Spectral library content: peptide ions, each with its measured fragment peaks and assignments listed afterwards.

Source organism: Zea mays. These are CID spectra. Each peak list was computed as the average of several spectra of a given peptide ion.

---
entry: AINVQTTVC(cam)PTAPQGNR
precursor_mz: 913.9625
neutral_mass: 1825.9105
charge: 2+
masses: [299.165,398.234,526.292,571.285,627.336,642.325,710.375,715.333,809.439,811.431,821.891,827.450,840.420,904.945,905.441,916.392,970.456,987.479,1000.449,1099.516,1200.566,1256.621,1301.609,1429.661]
heights: [23.0,20.4,24.1,96.5,26.6,17.8,21.4,14.6,34.2,10.8,12.2,32.0,100.0,20.4,26.9,32.0,12.4,30.3,93.7,21.0,18.9,9.9,18.3,10.8]
annotation: ["b3","b4","b5","y5","b6","y6","b7-H2O","y13²⁺","b8-H2O",null,"y15²⁺","b8","y8","precursor-H2O²⁺","precursor-NH3²⁺",null,"b9-NH3","b9","y9","y10","y11","b12","y12","y13"]
Chance of being right: 0.99

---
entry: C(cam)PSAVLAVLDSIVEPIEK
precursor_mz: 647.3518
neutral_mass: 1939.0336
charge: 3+
masses: [486.284,515.221,597.317,615.323,628.304,671.349,699.338,714.392,770.414,798.406,827.475,914.512,1029.537,1142.612]
heights: [48.3,32.0,21.2,36.0,49.4,12.3,100.0,97.2,13.9,70.6,19.0,37.9,50.0,18.0]
annotation: ["y4","b5","y5-H2O","y5","b6","a7","b7","y6","a8","b8","y7","y8","y9","y10"]
Chance of being right: 0.99

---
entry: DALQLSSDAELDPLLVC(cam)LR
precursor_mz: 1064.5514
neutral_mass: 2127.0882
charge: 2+
masses: [400.214,419.174,428.206,445.167,448.227,526.244,541.293,545.246,545.279,547.288,548.298,560.268,574.204,575.198,627.237,628.322,645.244,647.242,694.302,698.343,712.301,730.329,739.866,744.438,758.328,772.327,825.380,825.432,830.376,842.470,845.361,845.388,870.512,901.416,914.958,915.475,925.412,971.501,985.536,1012.437,1030.463,1055.335,1058.509,1061.373,1066.215,1066.471,1067.033,1067.699,1068.058,1076.318,1087.500,1095.194,1098.626,1143.541,1154.554,1202.353,1227.665,1229.640,1258.559,1298.710,1369.627,1370.647,1414.737,1483.738]
heights: [7.4,7.3,18.5,27.3,29.5,17.7,35.9,7.1,8.1,21.4,7.7,9.2,26.1,6.9,13.5,15.1,48.4,8.3,8.5,14.5,16.2,6.9,8.7,7.9,39.5,7.3,8.7,8.8,12.0,7.4,9.8,10.8,45.0,15.9,8.3,9.8,7.1,9.0,36.6,8.1,27.3,8.8,10.3,12.7,100.0,8.1,23.7,7.2,10.6,8.3,11.5,8.0,14.0,7.0,13.8,10.9,11.0,7.2,9.7,7.3,7.7,13.3,8.3,7.1]
annotation: ["a4",null,"b4",null,"y3",null,"b5",null,null,"y4","y4 13C",null,null,null,null,"b6",null,null,null,null,null,null,null,null,null,null,null,null,"b8",null,null,null,"y7","b9","y16²⁺","y16²⁺ 13C",null,"y17²⁺","y8","b10-H2O","b10",null,null,null,null,null,null,null,null,null,null,null,"y9","b11",null,null,"y10",null,"b12","y11",null,null,null,"y13-NH3"]
Chance of being right: 0.99